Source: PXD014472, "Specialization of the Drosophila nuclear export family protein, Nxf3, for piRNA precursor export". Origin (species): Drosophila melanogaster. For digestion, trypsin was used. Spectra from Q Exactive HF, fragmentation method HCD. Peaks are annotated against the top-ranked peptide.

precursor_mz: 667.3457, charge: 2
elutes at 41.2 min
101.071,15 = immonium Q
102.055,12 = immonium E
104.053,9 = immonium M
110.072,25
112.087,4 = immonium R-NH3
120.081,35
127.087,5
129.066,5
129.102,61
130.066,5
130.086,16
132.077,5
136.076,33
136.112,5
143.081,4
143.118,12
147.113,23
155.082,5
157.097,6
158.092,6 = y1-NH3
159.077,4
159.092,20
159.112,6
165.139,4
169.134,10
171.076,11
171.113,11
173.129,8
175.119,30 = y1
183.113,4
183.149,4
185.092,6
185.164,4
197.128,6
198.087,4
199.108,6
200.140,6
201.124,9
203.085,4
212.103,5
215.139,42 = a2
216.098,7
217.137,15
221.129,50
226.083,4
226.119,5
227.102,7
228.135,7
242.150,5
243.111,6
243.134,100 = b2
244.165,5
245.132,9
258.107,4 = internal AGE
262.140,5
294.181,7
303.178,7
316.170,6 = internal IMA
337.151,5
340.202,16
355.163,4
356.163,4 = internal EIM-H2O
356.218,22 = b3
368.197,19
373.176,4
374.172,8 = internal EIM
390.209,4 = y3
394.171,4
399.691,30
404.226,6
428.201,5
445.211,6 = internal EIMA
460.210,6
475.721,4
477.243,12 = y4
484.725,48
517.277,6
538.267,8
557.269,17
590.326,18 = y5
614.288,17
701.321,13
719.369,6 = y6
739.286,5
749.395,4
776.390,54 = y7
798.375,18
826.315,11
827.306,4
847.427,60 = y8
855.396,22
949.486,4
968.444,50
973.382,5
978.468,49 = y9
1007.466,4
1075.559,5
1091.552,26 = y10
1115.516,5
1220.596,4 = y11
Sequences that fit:
1) IEIMAGEISQSR (0.99)
Modifications: none
Share of listed intensity explained: 37%
Order not shown by the fragments: Q10-S11